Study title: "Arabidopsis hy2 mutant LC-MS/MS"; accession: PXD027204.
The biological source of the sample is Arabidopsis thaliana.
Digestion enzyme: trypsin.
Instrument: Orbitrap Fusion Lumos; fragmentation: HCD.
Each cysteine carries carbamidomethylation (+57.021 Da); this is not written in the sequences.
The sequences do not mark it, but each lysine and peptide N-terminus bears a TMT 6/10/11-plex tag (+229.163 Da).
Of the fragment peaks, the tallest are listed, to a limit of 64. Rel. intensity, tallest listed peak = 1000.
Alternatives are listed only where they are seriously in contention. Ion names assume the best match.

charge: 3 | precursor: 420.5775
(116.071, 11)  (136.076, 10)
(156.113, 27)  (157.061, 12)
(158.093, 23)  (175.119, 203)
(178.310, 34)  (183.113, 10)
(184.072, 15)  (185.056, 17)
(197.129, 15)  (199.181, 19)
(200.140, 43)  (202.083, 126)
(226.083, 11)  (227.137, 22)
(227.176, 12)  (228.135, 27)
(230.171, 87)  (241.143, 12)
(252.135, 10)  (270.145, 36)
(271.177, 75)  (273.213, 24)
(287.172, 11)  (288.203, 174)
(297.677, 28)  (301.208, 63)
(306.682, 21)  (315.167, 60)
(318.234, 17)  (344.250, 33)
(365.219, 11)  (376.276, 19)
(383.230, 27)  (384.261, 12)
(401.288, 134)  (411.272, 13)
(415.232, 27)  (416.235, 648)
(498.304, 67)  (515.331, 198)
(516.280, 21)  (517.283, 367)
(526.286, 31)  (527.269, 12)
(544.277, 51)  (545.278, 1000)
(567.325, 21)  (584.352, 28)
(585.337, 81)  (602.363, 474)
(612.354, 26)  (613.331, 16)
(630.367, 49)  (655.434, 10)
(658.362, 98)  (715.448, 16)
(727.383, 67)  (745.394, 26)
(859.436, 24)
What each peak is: 158.093 y1-NH3, 175.119 y1, 184.072 SN-H2O internal, 199.181 II-CO internal, 200.140 NI-CO internal, 202.083 SN internal, 227.176 II internal, 228.135 NI internal, 230.171 tag ion, 271.177 y2-NH3, 273.213 a1, 288.203 y2, 301.208 b1, 315.167 ISN internal, 384.261 y3-NH3, 401.288 y3, 416.235 b2, 498.304 y4-NH3, 515.331 y4, 517.283 a3, 527.269 b3-H2O, 545.278 b3, 584.352 y5-H2O, 585.337 y5-NH3, 602.363 y5, 630.367 precursor++, 658.362 b4, 715.448 y6, 727.383 b5-H2O, 745.394 b5, 859.436 b6
Candidate: ADEISNIIR 0.99
Modifications: only the fixed ones | Molecular formula: C51[13C]4H95N14[15N]O18 | Theoretical neutral mass: 1258.7084 Da | Intensity explained: 87% | Cleavages seen: 8 of 8 | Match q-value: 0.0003 | Protein: ATP synthase subunit alpha, chloroplastic (atpA, P56757) | Protein positions: 6-14 | Organism: Arabidopsis thaliana